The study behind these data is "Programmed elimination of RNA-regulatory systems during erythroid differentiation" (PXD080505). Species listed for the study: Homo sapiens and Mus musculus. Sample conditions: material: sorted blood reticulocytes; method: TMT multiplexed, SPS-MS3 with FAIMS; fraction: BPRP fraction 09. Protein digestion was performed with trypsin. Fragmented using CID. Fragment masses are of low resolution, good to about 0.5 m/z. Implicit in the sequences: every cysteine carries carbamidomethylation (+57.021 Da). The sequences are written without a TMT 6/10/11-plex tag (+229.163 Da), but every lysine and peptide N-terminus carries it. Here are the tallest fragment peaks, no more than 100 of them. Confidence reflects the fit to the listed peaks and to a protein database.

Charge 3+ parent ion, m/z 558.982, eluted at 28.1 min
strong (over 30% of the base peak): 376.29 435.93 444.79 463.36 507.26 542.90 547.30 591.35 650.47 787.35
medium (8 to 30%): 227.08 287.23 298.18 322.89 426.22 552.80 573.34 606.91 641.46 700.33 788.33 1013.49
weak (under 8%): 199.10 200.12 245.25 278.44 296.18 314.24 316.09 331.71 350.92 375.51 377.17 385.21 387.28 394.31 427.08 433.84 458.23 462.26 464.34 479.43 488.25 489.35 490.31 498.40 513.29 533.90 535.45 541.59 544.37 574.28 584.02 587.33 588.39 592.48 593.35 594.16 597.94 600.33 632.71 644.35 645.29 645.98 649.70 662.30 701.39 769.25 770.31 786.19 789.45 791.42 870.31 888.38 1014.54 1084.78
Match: DIELSPEAQSK
Chance of being right: 99%
Other contenders: -
Modified residues: only the fixed ones; Elemental formula: C67[13C]8H125N15[15N]2O25; Intensity explained: 78%; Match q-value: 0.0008; Protein's organism: Mus musculus; Measured neutral mass: 1673.924 Da
Peak assignments: 296.18 -> y3²⁺, 331.71 -> y4²⁺, 376.29 -> y1, 377.17 -> y1 iso1, 385.21 -> b5-H2O²⁺, 394.31 -> b5²⁺, 433.84 -> b6-H2O²⁺, 435.93 -> y6-H2O²⁺, 444.79 -> y6²⁺, 463.36 -> y2, 464.34 -> y2 iso1, 488.25 -> y7²⁺, 507.26 -> b7²⁺, 533.90 -> b8-H2O²⁺, 542.90 -> b8²⁺, 573.34 -> y3-H2O, 587.33 -> b3, 588.39 -> b3 iso1, 591.35 -> y3, 592.48 -> y3 iso1, 606.91 -> b9²⁺, 641.46 -> b10-H2O²⁺, 644.35 -> y4-H2O, 650.47 -> b10²⁺, 662.30 -> y4, 700.33 -> b4, 701.39 -> b4 iso1, 787.35 -> b5, 788.33 -> b5 iso1, 791.42 -> y5, 888.38 -> y6, 1013.49 -> b7, 1014.54 -> b7 iso1